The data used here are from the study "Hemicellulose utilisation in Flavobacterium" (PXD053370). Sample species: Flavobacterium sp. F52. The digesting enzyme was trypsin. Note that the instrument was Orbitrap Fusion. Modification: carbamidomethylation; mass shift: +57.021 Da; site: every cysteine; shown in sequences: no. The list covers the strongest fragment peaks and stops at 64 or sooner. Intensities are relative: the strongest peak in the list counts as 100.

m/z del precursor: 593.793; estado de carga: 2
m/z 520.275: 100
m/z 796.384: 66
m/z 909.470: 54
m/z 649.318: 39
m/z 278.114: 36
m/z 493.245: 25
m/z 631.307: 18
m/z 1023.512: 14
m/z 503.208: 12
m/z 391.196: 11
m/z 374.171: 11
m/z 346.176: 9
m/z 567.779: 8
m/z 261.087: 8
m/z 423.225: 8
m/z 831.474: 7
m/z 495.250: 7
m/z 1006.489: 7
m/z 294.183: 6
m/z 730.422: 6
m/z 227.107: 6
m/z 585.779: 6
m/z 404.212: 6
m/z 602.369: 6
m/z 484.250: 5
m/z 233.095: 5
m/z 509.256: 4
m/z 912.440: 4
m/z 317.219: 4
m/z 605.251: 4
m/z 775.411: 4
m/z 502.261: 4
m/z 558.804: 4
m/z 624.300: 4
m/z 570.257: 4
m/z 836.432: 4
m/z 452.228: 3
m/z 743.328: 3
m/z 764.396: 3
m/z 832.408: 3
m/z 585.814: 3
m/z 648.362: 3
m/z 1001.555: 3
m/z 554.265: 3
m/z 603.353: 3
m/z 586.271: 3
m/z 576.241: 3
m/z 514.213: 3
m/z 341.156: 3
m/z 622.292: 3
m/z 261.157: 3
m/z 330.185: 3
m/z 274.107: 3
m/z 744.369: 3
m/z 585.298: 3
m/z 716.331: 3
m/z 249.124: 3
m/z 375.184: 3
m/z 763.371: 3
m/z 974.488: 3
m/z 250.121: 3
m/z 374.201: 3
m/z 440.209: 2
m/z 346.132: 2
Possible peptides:
* YNLFEPEFK (high, 99%)
Mods: none | Monoisotopic mass: 1185.5706 Da | Cleavages seen: 7 of 8 | Stretches of unproven order: F8-K9
Fragment ions: a2 (250.121); b2-NH3 (261.087); internal LF (261.157); b2 (278.114); y2 (294.183); b3-NH3 (374.171); b3 (391.196); y3 (423.225); y4-H2O (502.261); y4 (520.275); y5-H2O (631.307); y5 (649.318); y6 (796.384); y7 (909.470); y8-NH3 (1006.489); y8 (1023.512)